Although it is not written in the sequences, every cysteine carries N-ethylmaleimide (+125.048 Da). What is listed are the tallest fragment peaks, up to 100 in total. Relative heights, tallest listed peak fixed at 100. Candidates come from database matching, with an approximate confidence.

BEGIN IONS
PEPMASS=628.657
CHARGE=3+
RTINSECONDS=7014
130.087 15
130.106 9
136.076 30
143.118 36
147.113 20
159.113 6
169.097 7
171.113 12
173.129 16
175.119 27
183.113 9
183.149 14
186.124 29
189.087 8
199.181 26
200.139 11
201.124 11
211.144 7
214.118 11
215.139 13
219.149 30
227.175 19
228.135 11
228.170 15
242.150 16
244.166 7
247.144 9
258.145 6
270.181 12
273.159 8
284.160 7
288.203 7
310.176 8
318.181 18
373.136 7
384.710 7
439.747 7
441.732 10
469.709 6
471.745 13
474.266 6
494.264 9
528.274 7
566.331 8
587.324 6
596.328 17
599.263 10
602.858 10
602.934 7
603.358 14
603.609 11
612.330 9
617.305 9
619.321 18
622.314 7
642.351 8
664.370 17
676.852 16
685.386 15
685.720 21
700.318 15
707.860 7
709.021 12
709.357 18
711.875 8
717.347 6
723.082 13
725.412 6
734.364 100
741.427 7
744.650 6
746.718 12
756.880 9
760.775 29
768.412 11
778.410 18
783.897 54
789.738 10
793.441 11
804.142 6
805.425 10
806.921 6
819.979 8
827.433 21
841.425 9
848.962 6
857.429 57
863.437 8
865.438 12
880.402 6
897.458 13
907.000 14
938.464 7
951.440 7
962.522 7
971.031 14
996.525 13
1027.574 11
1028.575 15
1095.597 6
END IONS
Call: GLFVDEQVVEHAEKQR (prob. 99%)
Chemical formula: C82H130N24O27
Monoisotopic mass: 1882.9537 Da
Cleavages seen: 10 of 15
Stretches of unproven order: G1-L2, H11-Q15
Assigned peaks: y1 175.119, y6 768.412, y6 2+ 384.710, y7 897.458, y8 996.525, y9 1095.597, y10 2+ 612.330, y11 2+ 676.852, y12 2+ 734.364, y13 2+ 783.897, y14 2+ 857.429, b2 171.113, b3 318.181, a2 143.118, int. DEQ 373.136

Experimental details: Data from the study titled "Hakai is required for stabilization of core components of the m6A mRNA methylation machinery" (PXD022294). Organism of origin: Drosophila melanogaster. Conditions of this sample: strain: S2R+; material: cells; genotype: control knockdown (lacZ dsRNA). Protease used: trypsin. Instrument: Q Exactive Plus, HCD.